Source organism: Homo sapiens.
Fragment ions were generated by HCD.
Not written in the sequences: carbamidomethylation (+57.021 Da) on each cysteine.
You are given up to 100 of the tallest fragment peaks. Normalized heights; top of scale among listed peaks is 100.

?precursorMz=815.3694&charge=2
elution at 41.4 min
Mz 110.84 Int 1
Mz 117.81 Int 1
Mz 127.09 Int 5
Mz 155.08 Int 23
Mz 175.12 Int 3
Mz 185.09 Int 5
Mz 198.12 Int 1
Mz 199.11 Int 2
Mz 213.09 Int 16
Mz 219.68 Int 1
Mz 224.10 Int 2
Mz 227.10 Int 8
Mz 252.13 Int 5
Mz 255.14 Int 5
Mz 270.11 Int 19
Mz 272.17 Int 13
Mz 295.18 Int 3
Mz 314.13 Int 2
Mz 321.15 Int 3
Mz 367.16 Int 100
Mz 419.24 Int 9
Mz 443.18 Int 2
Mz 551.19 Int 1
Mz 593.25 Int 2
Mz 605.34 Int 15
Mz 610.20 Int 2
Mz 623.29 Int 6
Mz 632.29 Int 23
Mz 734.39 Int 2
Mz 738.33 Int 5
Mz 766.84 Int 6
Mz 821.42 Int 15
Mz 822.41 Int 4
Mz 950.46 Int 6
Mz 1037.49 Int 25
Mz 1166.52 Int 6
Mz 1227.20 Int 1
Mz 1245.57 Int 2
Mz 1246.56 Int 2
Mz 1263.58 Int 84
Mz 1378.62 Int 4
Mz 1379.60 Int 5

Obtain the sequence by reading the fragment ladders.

Since the precursor at m/z 815.3694 has charge 2+, its neutral mass is 1628.724 Da.

Stepping through the y ions from the C-terminus, beginning from water plus a proton (19.018):
y1 175.12: +156.10 = R
y2 272.17: +97.05 = P
y3 419.24: +147.07 = F
y5 605.34: +186.10 = a mass that would fit S + V
y6 734.39: +129.05 = E
y7 821.42: +87.03 = S
y8 950.46: +129.04 = E
y9 1037.49: +87.03 = S
y10 1166.52: +129.03 = E
y11 1263.58: +97.06 = P
y12 1378.62: +115.04 = D
Gap from the last y ion to MH+: 251.11 = a mass that would fit H + N

Reading the b ions from the N-terminus, with a proton (1.007) as the start:
b2 155.08: +154.07 = a mass that would fit G + P
b3 252.13: +97.05 = P
b4 367.16: +115.03 = D

Result: [154.07 Da]PDPESESE[186.10 Da]FPR, incomplete where a mass is shown.

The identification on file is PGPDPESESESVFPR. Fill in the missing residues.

Gap 154.07 -> PG (154.074)
Gap 186.10 -> SV (186.100)
The peptide's calculated mass is 1628.732 Da.

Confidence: 0.99
Interpreted peaks:
  367.16 b4
  1263.58 y11
  1037.49 y9
  155.08 b2
  632.29 y11++
  270.11 int GPD
  213.09 int PD
  605.34 y5
  821.42 y7
  272.17 y2
  419.24 y3
  227.10 int PE
  1166.52 y10
  950.46 y8
  766.84 y14++
  623.29 y11-H2O++
  252.13 b3
  738.33 y13++
  127.09 a2
  255.14 y2-NH3
  185.09 int PD-CO
  1378.62 y12
  175.12 y1
  734.39 y6
  443.18 int PESE
  199.11 int PE-CO
  1245.57 y11-H2O
  314.13 int PES
  1246.56 y11-NH3